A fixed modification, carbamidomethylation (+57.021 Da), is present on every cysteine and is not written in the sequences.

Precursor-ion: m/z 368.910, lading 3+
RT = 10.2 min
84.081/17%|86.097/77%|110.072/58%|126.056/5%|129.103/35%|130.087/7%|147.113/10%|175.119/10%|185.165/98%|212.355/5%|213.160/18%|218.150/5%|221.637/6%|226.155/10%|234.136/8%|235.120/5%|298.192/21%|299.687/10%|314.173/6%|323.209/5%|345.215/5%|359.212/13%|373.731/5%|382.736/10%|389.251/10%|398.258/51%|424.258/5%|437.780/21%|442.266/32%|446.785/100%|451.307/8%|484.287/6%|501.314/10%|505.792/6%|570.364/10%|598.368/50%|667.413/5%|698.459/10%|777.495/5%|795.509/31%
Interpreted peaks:
| m/z | ion |
|---|---|
| 147.113 | y1 +K |
| 345.215 | y3 +PT |
| 442.266 | y4 +P |
| 221.637 | y4²⁺ |
| 570.364 | y5 +K |
| 698.459 | y6 +K |
| 795.509 | y7 +P |
| 398.258 | y7²⁺ |
| 446.785 | y8²⁺ +P |
| 298.192 | y8³⁺ |
| 213.160 | b2 +VI |
| 129.103 | y1-H2O |
| 130.087 | y1-NH3 |
| 424.258 | y4-H2O |
| 777.495 | y7-H2O |
| 437.780 | y8-H2O²⁺ |
| 389.251 | b4-H2O |
| 185.165 | a2 |
| 226.155 | int PK |
| 323.209 | int PPK |
| 451.307 | int PPKK |
| 84.081 | imm. K-NH3 |
| 86.097 | imm. L/I |
Possible identities:
- VIPPKKPPTK (very high, 99%)
Mods: none | Elemental formula: C53H93N13O12 | Calculated mass: 1103.7067 Da | Intensity explained: 73% | Bond coverage: 7 of 9 | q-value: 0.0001 | Protein match: Titin (Ttn, A2ASS6) | Organism: Mus musculus | Precursor neutral mass: 1103.708 Da

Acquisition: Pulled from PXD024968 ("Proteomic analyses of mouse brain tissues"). Organism(s): Mus musculus. The protease here was trypsin. Instrument: Q Exactive HF, HCD.